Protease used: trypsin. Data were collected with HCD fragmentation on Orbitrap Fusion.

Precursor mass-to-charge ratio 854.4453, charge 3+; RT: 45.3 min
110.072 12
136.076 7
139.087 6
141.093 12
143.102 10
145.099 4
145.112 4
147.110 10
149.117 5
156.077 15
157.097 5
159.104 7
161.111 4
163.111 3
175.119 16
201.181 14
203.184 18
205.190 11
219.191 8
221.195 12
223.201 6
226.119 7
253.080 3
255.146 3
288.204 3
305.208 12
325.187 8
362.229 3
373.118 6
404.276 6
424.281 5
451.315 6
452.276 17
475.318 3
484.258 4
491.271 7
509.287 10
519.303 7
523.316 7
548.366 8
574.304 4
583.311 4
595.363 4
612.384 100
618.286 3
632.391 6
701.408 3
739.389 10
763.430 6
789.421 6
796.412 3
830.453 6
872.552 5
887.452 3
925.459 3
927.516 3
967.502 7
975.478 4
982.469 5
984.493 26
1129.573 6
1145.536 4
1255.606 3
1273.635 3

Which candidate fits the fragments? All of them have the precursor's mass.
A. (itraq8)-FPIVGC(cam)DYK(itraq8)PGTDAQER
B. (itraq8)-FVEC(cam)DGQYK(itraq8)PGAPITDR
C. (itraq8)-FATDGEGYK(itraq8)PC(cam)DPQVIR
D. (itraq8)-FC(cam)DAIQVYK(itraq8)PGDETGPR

(itraq8)-FATDGEGYK(itraq8)PC(cam)DPQVIR, choice C.

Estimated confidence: high
Peak identities:
y1 +R 175.119
y2 +I 288.204
y5 +PQV 612.384
y7 +C(cam)D 887.452
y8 +P 984.493
b1 +(itraq8)-F 452.276
b2 +A 523.316
b4 +TD 739.389
b5 +G 796.412
b6 +E 925.459
b7 +G 982.469
b8 +Y 1145.536
b9^2+ +K(itraq8) 789.421
b12^2+ +PC(cam)D 975.478
y5-17 595.363
a1 424.281
PQ internal 226.119
PQV internal 325.187
PC(cam)D internal 373.118
Imm-Y 136.076